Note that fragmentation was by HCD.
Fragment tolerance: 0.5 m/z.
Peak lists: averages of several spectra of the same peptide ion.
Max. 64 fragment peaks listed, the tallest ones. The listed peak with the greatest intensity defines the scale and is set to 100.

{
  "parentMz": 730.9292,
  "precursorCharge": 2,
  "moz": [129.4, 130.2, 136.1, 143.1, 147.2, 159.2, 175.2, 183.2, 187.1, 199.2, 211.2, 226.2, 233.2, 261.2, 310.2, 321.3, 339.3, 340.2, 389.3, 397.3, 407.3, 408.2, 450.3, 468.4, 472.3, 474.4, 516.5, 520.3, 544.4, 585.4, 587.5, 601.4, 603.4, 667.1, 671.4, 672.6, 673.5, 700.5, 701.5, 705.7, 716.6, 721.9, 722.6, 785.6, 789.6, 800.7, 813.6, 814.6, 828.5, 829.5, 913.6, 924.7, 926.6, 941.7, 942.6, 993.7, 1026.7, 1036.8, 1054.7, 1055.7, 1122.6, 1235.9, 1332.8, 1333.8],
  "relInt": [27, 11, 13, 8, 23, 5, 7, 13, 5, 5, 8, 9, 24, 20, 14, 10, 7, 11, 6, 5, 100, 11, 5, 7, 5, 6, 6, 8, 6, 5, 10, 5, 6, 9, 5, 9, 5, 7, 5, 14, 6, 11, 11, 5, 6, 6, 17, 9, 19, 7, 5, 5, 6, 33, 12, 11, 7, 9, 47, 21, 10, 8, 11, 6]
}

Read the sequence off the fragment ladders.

A precursor at m/z 730.9292 with charge 2+ means a neutral mass of 1459.844 Da.

y ladder, starting at 19.018 for water plus a proton, read from the C-terminus:
y1 147.2: +128.2 = K/Q
y2 310.2: +163.0 = Y
y3 407.3: +97.1 = P
y4 520.3: +113.0 = L/I
y ion 789.6: +269.3 = a gap, perhaps L/I + R
y ion 993.7: +204.1 = a gap, perhaps C + T, or F + G, or G + M(+15.99)
y ion 1122.6: +128.9 = E
y ion 1235.9: +113.3 = L/I
y ion 1332.8: +96.9 = P
The whole peptide (MH+) lies 128.1 above the last y ion, matching K/Q

b-ion series, N-terminus onward, starting at 1.007 (a proton):
b2 226.2: +225.2 = a gap, perhaps K/Q + P
b3 339.3: +113.1 = L/I
b4 468.4: +129.1 = E
b6 672.6: +204.2 = a gap, perhaps C + T, or F + G, or G + M(+15.99)
b ion 828.5: +155.9 = a gap, perhaps R, or G + V
b ion 941.7: +113.2 = L/I
b ion 1054.7: +113.0 = L/I
Final b -> MH+ less water: 388.1 = a gap, not read here

Partial sequence: (K/Q)PLE[204.2 Da][155.9 Da]LLPY(K/Q). Read L as L or I.

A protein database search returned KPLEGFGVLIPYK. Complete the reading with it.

The gap of 204.2 is GF, calculated 204.090.
The gap of 155.9 is GV, calculated 156.090.
Total: 1459.844 Da calculated, 1459.844 Da from the precursor.

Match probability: 99%
Peak identities: 147.2 is y1 | 310.2 is y2 | 407.3 is y3 | 520.3 is y4 | 789.6 is y7 | 993.7 is y9 | 1122.6 is y10 | 1235.9 is y11 | 1332.8 is y12 | 667.1 is y12++ | 226.2 is b2 | 339.3 is b3 | 468.4 is b4 | 672.6 is b6 | 828.5 is b8 | 941.7 is b9 | 1054.7 is b10 | 389.3 is y3-H2O | 321.3 is b3-H2O | 450.3 is b4-H2O | 924.7 is b9-NH3 | 913.6 is a9 | 1026.7 is a10 | 721.9 is prec-H2O++ | 136.1 is imm(Y) | 408.2 is y3 isotope | 673.5 is b6 isotope | 829.5 is b8 isotope | 942.6 is b9 isotope | 1055.7 is b10 isotope | 1333.8 is y12 isotope